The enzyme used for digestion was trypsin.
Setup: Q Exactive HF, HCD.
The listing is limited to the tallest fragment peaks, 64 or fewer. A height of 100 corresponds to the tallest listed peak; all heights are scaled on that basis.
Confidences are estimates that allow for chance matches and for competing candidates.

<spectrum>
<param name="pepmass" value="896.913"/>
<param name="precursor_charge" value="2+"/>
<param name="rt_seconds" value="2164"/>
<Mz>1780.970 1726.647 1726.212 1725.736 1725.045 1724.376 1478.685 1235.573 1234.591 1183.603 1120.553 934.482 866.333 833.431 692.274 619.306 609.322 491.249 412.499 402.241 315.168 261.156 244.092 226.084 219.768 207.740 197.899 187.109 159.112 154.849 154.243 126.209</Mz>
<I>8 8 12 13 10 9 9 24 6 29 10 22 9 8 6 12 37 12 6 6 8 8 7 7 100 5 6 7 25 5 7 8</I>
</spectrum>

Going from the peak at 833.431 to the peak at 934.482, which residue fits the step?
The interval measures 101.051 and matches threonine (T), residue mass 101.048.

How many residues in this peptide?
Peptide length = 16 residues.

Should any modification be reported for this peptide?
Negative.

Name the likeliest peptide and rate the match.
SVQNEDGETTIQTENK
Probability: 99%

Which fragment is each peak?
159.11 a2, 187.11 b2, 261.16 y2, 315.17 b3, 491.25 y4, 619.31 y5, 833.43 y7, 934.48 y8, 1120.55 y10, 1235.57 y11, 1478.69 y13

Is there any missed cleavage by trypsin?
Count: 0.

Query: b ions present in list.
b2 and b3.